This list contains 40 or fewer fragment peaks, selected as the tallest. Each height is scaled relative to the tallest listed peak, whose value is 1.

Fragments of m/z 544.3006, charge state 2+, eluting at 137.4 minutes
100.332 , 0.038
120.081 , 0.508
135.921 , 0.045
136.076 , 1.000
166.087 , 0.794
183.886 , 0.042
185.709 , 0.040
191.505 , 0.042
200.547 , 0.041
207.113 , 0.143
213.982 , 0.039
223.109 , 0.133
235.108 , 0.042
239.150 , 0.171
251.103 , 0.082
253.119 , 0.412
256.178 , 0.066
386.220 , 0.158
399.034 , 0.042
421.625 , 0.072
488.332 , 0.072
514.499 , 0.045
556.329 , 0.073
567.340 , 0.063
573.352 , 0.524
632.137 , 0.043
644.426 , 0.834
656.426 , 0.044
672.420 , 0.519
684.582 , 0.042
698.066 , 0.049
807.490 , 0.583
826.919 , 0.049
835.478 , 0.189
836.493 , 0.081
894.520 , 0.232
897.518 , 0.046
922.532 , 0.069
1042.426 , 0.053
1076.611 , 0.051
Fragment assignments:
166.09 y1
253.12 y2
256.18 b2
573.35 b5
672.42 b6
835.48 b7
235.11 y2-H2O
239.15 b2-NH3
386.22 b3-NH3
556.33 b5-NH3
644.43 a6
807.49 a7
223.11 internal YS-CO
251.10 internal YS
120.08 F immonium
136.08 Y immonium
First choice: VRFLGVYSF - 0.99
Modified residues: none | Molecular formula: C54H78N12O12 | Matched intensity: 80% | Bond coverage: 5 of 8 | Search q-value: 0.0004 | Source protein: Phospholipid phosphatase-related protein type 2 (PLPPR2, Q96GM1) | Location: 127-135 | Organism: Homo sapiens

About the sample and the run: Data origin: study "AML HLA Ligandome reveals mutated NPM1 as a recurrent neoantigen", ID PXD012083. The analysed material came from Homo sapiens. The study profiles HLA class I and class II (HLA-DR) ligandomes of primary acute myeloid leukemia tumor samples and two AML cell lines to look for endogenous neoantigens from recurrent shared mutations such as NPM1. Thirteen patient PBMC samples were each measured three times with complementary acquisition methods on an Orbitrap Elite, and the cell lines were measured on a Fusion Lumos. Sample conditions: material: peripheral blood mononuclear cells; clinical group: acute myeloid leukemia; extract: HLA-bound peptides (immunoprecipitation). No enzymatic digestion preceded the measurement of these peptides. Fragmentation | HCD.